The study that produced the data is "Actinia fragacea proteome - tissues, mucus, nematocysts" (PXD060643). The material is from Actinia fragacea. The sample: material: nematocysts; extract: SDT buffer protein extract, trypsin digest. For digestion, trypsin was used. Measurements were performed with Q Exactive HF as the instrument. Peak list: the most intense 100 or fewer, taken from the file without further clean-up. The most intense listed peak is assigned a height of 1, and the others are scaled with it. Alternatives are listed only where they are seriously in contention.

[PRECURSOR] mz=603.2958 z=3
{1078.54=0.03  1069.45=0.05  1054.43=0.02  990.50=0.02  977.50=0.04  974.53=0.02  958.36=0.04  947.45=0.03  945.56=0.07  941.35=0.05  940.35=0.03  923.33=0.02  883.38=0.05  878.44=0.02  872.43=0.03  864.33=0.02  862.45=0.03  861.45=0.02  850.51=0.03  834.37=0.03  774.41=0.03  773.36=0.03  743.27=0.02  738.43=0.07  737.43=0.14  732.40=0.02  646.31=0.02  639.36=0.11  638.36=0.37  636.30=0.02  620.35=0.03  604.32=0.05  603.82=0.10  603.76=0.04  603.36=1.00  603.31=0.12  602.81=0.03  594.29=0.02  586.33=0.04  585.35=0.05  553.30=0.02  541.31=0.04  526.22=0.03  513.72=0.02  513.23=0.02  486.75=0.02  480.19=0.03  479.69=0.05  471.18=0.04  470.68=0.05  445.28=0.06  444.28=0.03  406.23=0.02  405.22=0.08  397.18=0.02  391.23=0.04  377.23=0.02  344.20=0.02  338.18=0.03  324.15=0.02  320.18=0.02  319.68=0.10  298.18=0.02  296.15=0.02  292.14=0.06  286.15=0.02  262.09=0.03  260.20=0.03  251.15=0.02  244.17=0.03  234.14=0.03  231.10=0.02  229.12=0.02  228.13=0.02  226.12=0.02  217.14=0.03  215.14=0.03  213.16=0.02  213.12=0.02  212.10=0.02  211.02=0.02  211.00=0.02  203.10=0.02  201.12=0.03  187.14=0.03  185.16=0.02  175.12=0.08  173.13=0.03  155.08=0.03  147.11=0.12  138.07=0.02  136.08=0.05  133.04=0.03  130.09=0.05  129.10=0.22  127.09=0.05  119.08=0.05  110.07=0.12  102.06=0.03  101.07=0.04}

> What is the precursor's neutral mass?
Neutral mass = 3 × (m/z − 1.00728) = 1806.866 Da.

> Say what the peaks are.
* 147.11 = y1 +K
* 234.14 = y2 +S
* 541.31 = y5 +GHL
* 638.36 = y6 +P
* 319.68 = y6 2+
* 737.43 = y7 +V
* 850.51 = y8 +I
* 155.08 = b2 +GP
* 397.18 = b4 +NQ
* 526.22 = b5 +E
* 743.27 = b7 +GC[Carbamidomethyl]
* 958.36 = b9 +NT
* 129.10 = y1-H2O
* 130.09 = y1-NH3
* 620.35 = y6-H2O
* 940.35 = b9-H2O
* 941.35 = b9-NH3
* 1054.43 = b10-NH3
* 127.09 = a2
* 292.14 = int PGH
* 338.18 = int HLS
* 405.22 = int PGHL
* 101.07 = Q immonium
* 102.06 = E immonium
* 110.07 = H immonium
* 133.04 = C(cam) immonium
* 320.18 = y6 2+ M+1
* 406.23 = int PGHL M+1
* 639.36 = y6 M+1
* 738.43 = y7 M+1

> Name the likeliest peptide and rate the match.
GPNQEGC[Carbamidomethyl]NTIVPGHLSK
Confidence: confident
Competing matches: none found

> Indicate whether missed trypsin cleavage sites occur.
None were missed.

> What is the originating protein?
Uncharacterized protein LOC116292757 (LOC116292757, A0A6P8HHW8, Actinia tenebrosa), residues 823 to 839.

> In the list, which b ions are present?
b2, b4, b5, b7 and b9.